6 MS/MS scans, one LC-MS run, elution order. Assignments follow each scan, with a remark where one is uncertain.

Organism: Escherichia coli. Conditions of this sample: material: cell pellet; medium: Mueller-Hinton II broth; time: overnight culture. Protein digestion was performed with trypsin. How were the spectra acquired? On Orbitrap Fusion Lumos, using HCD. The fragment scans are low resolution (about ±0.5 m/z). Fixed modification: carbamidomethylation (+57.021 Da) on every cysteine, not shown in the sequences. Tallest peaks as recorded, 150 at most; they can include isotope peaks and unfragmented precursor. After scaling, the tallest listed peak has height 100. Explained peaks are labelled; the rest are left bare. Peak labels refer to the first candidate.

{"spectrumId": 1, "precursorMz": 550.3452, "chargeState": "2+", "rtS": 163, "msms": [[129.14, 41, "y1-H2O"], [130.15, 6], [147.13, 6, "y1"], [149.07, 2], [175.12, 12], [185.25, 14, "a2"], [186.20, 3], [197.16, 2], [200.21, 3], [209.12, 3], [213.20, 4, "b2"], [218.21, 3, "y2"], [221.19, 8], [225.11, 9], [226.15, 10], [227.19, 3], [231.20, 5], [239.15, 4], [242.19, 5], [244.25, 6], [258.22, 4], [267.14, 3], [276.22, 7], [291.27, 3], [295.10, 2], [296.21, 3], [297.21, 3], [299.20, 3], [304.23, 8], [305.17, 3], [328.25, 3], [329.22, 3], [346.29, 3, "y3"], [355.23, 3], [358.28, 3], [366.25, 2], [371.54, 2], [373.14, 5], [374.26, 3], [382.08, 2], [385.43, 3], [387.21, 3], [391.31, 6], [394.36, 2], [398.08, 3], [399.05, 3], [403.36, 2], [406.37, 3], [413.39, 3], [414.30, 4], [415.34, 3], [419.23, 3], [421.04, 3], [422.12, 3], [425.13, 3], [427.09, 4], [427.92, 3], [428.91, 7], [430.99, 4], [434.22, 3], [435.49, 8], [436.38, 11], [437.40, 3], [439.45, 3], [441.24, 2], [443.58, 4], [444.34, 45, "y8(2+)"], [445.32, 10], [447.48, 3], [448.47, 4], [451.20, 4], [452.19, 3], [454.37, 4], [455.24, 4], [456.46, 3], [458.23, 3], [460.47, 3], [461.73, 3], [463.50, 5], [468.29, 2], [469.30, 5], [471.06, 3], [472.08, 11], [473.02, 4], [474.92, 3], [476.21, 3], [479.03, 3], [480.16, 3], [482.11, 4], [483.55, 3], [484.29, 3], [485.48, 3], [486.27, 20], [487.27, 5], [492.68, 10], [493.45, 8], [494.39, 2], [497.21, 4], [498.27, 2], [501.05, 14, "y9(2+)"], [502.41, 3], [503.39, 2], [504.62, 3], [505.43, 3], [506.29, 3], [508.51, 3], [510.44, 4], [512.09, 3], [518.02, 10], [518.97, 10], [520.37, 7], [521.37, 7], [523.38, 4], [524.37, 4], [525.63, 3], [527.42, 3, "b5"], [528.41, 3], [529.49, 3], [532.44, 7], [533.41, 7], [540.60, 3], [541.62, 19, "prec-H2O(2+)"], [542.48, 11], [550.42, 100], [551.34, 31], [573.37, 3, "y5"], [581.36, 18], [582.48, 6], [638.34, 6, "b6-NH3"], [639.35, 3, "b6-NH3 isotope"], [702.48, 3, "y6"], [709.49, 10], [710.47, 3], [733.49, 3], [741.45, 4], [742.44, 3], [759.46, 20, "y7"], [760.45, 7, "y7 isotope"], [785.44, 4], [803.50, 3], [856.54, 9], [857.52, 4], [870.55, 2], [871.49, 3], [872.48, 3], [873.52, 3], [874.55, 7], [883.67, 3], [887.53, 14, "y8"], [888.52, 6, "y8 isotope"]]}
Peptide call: VLKGEKVQAK
Confidence: 0.99
Other possibilities: none close
Modified residues: none; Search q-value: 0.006; Measured neutral mass: 1098.676 Da

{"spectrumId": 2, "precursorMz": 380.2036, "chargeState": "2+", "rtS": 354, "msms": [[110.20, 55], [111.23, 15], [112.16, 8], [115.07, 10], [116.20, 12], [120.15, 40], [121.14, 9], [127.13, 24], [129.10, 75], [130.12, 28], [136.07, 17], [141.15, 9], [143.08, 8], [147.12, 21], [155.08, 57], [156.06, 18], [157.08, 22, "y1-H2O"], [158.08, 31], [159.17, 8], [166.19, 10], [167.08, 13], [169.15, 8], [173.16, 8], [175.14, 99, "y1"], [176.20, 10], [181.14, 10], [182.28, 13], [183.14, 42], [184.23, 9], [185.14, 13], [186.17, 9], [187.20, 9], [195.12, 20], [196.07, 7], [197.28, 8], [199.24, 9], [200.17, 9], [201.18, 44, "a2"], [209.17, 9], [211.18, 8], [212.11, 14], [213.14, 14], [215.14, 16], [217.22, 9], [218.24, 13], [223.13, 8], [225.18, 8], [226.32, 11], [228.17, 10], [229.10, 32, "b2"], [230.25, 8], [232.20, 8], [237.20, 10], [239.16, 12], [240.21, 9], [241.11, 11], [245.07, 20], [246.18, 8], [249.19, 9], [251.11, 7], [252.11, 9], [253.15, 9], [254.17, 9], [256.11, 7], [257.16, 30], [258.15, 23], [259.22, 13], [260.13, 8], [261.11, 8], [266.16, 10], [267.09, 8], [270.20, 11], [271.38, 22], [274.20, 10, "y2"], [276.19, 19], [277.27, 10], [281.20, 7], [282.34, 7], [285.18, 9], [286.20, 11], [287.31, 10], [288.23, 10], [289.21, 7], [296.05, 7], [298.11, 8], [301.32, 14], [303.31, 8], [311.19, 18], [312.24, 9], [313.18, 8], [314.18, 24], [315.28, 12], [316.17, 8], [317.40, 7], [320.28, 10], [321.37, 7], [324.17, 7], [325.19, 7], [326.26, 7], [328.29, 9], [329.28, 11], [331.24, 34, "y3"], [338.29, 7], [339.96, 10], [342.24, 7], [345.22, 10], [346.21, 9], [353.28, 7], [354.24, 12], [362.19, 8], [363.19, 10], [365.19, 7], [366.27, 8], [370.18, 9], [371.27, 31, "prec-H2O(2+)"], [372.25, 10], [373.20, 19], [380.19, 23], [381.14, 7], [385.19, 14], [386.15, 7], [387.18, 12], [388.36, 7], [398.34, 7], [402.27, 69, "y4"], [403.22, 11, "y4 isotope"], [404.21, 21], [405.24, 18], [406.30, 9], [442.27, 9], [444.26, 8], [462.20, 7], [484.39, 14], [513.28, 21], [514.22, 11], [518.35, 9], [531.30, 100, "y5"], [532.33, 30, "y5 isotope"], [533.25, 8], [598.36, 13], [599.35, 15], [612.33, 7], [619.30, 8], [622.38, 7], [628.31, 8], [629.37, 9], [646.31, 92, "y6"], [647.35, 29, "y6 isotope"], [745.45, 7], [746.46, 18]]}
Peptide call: LDEAGVR
Confidence: 0.95
Other possibilities: none close
Modified residues: none; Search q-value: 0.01; Measured neutral mass: 758.393 Da

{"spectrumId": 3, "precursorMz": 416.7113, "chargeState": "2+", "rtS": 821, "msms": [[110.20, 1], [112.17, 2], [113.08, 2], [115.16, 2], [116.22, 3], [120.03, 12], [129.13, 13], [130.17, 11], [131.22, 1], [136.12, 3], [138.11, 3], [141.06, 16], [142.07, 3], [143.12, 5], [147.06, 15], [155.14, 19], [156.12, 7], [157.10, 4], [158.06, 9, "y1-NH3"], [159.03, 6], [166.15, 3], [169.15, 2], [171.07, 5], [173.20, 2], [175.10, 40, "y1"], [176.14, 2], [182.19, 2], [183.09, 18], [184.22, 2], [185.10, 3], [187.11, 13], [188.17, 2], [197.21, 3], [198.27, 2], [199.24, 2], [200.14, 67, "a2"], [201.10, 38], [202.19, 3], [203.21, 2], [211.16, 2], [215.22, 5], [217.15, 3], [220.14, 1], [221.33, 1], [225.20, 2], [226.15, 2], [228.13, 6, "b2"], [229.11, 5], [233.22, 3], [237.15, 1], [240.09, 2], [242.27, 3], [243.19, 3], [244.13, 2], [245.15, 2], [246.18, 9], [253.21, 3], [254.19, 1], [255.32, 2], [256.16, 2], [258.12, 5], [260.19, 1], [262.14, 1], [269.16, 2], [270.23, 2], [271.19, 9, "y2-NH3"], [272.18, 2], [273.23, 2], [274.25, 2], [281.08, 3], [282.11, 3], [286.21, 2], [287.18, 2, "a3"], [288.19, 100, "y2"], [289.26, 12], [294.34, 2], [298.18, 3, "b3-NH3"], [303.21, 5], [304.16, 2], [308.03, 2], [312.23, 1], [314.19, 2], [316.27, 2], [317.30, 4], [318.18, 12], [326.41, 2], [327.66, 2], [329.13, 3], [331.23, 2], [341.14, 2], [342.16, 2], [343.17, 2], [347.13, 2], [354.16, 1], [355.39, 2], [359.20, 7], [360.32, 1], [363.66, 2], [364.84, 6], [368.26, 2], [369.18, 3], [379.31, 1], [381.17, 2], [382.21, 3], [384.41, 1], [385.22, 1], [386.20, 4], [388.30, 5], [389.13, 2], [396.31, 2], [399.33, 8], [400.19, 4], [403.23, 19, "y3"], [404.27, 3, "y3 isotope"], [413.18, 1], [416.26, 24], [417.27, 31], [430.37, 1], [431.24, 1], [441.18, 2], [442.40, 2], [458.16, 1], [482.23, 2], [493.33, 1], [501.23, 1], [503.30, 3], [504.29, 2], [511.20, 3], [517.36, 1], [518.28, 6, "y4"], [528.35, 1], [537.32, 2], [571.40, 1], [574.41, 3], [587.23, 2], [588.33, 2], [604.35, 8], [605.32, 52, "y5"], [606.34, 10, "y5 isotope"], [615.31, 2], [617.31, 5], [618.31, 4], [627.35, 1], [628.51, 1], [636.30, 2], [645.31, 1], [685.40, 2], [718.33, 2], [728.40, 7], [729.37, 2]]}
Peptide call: NISDDLR
Confidence: 0.95
Other possibilities: none close
Modified residues: none; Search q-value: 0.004; Measured neutral mass: 831.408 Da

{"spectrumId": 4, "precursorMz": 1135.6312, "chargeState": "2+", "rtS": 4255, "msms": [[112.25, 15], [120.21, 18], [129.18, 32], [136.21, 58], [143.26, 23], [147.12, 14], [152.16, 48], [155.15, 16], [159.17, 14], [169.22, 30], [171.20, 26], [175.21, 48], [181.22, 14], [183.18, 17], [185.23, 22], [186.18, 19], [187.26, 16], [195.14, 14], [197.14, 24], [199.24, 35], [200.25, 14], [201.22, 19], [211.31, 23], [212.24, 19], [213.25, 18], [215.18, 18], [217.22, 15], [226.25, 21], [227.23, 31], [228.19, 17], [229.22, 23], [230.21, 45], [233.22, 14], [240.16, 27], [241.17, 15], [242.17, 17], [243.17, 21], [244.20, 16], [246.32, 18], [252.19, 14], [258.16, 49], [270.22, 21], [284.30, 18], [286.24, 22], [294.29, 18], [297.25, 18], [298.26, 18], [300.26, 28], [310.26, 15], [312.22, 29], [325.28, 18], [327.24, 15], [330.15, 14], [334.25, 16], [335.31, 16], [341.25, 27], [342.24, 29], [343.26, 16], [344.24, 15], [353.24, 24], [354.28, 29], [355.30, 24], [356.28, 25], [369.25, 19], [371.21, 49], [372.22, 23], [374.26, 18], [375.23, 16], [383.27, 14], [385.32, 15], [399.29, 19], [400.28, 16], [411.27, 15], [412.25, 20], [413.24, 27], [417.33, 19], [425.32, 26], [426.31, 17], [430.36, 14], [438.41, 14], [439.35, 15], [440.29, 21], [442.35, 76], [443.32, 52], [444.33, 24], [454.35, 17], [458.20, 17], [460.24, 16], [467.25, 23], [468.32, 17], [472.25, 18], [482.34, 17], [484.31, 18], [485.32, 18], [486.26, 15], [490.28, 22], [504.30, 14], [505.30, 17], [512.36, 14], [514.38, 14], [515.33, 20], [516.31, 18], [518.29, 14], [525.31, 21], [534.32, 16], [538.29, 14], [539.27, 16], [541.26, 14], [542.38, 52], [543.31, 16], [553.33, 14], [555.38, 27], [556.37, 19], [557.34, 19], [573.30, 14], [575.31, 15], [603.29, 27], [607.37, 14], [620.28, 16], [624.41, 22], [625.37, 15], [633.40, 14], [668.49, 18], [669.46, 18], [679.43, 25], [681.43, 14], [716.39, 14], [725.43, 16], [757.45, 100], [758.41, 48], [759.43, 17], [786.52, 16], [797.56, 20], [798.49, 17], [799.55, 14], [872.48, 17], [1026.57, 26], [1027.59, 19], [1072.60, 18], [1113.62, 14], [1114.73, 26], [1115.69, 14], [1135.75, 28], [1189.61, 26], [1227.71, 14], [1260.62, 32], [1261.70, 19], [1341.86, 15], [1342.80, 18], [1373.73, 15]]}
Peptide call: unidentified
Measured neutral mass: 2269.248 Da

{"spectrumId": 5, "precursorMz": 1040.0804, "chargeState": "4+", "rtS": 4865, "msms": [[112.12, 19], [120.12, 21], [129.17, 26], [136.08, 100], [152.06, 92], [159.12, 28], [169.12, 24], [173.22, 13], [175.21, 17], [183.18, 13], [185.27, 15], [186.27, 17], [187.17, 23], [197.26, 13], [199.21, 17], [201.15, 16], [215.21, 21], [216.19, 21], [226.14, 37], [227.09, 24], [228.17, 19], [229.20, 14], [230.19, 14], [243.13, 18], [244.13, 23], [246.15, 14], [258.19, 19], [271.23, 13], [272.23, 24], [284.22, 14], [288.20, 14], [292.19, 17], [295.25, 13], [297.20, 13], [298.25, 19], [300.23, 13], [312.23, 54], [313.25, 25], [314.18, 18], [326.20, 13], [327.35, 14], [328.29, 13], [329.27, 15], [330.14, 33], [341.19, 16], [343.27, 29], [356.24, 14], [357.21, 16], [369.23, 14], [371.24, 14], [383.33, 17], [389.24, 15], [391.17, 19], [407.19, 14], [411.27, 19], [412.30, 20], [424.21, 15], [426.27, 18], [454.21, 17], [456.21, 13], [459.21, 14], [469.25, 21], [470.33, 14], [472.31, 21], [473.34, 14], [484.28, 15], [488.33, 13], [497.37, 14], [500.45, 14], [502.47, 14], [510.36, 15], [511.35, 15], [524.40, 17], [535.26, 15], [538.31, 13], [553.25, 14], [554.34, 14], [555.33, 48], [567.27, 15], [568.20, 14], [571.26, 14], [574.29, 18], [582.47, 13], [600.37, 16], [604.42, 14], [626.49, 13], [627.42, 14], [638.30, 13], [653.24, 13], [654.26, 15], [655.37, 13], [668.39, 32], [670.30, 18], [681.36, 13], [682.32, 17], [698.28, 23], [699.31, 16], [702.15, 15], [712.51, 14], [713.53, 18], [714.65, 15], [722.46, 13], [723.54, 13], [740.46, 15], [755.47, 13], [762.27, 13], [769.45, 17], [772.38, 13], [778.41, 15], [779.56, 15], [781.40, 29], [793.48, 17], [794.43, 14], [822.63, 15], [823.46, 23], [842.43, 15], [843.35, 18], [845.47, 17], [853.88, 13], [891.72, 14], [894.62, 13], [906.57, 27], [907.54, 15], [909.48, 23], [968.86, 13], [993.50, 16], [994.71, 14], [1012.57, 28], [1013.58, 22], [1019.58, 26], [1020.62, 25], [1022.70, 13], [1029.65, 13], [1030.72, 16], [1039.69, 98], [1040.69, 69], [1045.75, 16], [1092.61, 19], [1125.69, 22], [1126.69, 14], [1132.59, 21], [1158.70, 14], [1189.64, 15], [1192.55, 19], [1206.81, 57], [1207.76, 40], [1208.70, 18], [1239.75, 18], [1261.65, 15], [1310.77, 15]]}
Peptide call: none found
Measured neutral mass: 4156.292 Da

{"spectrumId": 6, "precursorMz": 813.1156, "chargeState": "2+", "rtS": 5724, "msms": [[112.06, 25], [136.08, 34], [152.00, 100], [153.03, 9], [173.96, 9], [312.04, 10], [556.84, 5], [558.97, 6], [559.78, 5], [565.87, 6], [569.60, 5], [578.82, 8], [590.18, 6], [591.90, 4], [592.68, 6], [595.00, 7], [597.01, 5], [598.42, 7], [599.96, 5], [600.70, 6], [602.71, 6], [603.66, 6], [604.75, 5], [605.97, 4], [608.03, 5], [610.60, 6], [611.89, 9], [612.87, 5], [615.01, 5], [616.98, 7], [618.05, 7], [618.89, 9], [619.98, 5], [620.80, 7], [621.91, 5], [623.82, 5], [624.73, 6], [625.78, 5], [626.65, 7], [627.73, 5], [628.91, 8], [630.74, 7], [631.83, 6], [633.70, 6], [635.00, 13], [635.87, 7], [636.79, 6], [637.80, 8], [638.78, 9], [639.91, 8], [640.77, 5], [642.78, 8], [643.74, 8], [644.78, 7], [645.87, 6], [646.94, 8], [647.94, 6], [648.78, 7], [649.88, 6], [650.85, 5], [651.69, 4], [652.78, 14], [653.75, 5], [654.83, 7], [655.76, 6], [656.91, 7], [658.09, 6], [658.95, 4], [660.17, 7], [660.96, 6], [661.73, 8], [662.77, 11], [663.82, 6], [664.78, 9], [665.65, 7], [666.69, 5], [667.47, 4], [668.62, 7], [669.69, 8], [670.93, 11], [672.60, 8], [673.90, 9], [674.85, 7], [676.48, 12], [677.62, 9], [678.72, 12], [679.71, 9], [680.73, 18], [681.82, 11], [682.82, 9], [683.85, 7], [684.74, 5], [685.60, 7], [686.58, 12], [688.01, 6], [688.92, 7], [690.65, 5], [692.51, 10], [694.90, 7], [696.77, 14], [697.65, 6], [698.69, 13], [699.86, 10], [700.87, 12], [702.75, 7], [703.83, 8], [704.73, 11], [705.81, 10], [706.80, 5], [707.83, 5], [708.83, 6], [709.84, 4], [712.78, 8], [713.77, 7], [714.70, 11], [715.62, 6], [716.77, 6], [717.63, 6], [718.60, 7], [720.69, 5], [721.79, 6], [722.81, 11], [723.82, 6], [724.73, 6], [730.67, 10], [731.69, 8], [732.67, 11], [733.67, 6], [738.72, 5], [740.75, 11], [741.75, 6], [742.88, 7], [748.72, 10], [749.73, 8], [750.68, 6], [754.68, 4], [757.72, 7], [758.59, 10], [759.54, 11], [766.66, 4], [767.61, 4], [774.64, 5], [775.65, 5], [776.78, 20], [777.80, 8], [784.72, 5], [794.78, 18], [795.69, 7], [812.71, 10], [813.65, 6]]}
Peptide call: no peptide assigned
Measured neutral mass: 1624.217 Da